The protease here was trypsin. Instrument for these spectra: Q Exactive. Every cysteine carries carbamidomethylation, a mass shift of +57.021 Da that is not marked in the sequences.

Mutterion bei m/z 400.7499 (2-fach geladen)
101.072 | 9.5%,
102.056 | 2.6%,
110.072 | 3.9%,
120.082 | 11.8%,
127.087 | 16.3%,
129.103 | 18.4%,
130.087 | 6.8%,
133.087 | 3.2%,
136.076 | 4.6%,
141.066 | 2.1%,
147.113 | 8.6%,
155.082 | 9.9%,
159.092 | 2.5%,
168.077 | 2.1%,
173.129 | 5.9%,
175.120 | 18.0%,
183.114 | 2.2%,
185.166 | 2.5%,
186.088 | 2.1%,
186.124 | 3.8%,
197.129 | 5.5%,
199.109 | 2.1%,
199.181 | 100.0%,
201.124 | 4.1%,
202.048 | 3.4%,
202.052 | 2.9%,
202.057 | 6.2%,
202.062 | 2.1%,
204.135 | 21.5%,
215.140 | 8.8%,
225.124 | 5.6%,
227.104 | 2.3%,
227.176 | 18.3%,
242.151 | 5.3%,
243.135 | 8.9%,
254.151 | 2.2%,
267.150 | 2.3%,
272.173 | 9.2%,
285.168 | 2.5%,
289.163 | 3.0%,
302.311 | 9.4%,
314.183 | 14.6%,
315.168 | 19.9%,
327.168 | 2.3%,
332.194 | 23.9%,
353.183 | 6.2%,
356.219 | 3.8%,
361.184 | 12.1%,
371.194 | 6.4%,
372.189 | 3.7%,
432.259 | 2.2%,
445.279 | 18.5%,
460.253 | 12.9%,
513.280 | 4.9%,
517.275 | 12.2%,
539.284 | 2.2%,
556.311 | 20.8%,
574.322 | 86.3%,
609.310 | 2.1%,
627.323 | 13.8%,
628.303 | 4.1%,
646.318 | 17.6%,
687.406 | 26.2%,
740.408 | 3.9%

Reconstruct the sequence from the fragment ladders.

From precursor m/z 400.7499 and charge 2+, the neutral mass comes to 799.485 Da.

y ladder as read from the C-terminus, with water plus a proton (19.018) as the base:
y1 147.113: +128.095 = K
y2 204.135: +57.022 = G
y3 332.194: +128.059 = Q
y4 445.279: +113.085 = L/I
y5 574.322: +129.043 = E
y6 687.406: +113.084 = L/I
From the final y ion to the whole peptide (MH+): 113.09 = L/I

From the N-terminus, the b series, with one proton (1.007) as its origin:
b2 227.176: +226.169 = a mass that would fit L/I + L/I
b3 356.219: +129.043 = E

Matched to LIEIQGK, 799.480 Da calc. The ladders do not distinguish L from I.

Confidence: 0.98
Fragment ions:
ion	m/z
y1+	147.113
y2+	204.135
y3+	332.194
y4+	445.279
y5+	574.322
y6+	687.406
b2+	227.176
b3+	356.219
y1-H2O+	129.103
y1-NH3+	130.087
y2-H2O+	186.124
y3-H2O+	314.183
y3-NH3+	315.168
y5-H2O+	556.311
a2+	199.181
internal QG	186.088
internal IE-CO	215.140
internal IE-H2O	225.124
internal IQ	242.151
internal IE	243.135
internal EIQ-H2O	353.183
internal EIQ	371.194
imm Q	101.072
imm E	102.056